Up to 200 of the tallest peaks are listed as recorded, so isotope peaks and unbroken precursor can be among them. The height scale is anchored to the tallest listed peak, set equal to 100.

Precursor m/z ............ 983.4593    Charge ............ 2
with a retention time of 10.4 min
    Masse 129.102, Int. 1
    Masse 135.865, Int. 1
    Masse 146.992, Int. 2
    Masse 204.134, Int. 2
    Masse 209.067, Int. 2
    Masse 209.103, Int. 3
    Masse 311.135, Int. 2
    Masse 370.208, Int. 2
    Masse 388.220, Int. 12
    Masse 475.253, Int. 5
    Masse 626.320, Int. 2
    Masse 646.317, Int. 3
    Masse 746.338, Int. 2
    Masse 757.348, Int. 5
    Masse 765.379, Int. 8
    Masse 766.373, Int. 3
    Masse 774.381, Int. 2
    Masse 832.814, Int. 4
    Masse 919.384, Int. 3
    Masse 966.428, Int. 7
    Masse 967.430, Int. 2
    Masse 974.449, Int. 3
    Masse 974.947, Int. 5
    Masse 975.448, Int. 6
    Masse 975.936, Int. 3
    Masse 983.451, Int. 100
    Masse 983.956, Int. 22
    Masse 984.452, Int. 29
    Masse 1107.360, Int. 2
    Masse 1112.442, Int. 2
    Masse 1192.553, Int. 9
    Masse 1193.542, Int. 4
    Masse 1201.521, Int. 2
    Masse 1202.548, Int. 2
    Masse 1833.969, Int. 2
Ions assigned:
m/z 129.102: y1-H2O
m/z 204.134: y2
m/z 209.103: b2
m/z 370.208: y4-H2O
m/z 388.220: y4
m/z 475.253: y5
m/z 646.317: y7
m/z 746.338: b14++
m/z 757.348: y8-NH3
m/z 765.379: b7
m/z 774.381: y8
m/z 974.449: precursor-H2O++
m/z 974.947: precursor-NH3++
m/z 975.448: precursor-NH3++ M+1
m/z 1192.553: b11
Proposed sequence: AHRGTQNPSQDQGNSPSGK
ID confidence: high, 90%
PTMs: none; Molecular formula: C77H124N30O31; Calculated mass: 1964.9049 Da; Matched intensity: 25%; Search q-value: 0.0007; From protein: Semenogelin-1 (SEMG1, P04279); Organism: Homo sapiens; Precursor neutral mass: 1964.904 Da; Order taken from the database: A1-H2, R3-N7, P8-D11, G13-N14, P16-S17, G18-K19

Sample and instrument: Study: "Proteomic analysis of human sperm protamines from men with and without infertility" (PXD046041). Source species: Homo sapiens. The sample: material: sperm; extract: acid-extracted protamines, gel bands of protamine 1 and 2. Proteins were proteolysed with trypsin. Instrument: Orbitrap Fusion Lumos.